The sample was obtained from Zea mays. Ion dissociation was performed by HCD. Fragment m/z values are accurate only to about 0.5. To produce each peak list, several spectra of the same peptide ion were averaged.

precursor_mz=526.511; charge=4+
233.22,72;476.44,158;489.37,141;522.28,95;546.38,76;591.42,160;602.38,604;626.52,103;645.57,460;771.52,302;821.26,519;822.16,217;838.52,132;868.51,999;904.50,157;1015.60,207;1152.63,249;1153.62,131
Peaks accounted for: [(771.52, "y6"), (868.51, "y7 +P"), (1015.60, "y8 +F"), (1152.63, "y9 +H"), (645.57, "y10(2+) +H"), (821.26, "y13(2+) +TIH"), (602.38, "y14(3+) +Y"), (546.38, "b5-H2O"), (904.50, "b15-H2O(2+)"), (476.44, "b8(2+) or y11(3+)"), (522.28, "precursor-H2O(4+)"), (1153.62, "y9 13C")]
Top hit: LADYTIHHHFPHLENMK [90%]
Molecular formula: C96H139N27O25S; Monoisotopic mass: 2102.0156 Da; Share of listed intensity explained: 83%